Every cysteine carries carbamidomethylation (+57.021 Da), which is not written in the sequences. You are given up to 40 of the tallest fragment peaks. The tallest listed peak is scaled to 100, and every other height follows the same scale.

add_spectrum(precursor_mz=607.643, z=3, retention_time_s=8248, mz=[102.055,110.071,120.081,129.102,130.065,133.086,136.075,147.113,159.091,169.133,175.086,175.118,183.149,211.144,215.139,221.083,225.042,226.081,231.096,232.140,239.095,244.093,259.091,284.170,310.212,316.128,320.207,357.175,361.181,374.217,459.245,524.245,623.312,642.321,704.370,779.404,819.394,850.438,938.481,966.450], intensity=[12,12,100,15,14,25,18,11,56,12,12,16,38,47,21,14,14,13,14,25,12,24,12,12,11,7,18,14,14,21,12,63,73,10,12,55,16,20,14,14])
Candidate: ENIWVTDLAGVVYEGR [0.99]
Theoretical neutral mass: 1819.9105 Da | Explained intensity: 46% | Residues the ladder does not order: E1-N2, W4-V5, T6-L8, G10-V11
Matched peaks:
102.055 a1
136.075 Y immonium
159.091 W immonium
175.118 y1
226.081 b2-H2O
232.140 y2
244.093 b2
357.175 b3
361.181 y3
524.245 y4
623.312 y5
642.321 b5
704.370 y6-H2O
779.404 y7
850.438 y8

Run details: The proteins had been digested by trypsin. Spectra were acquired by HCD fragmentation; the instrument was Q Exactive HF.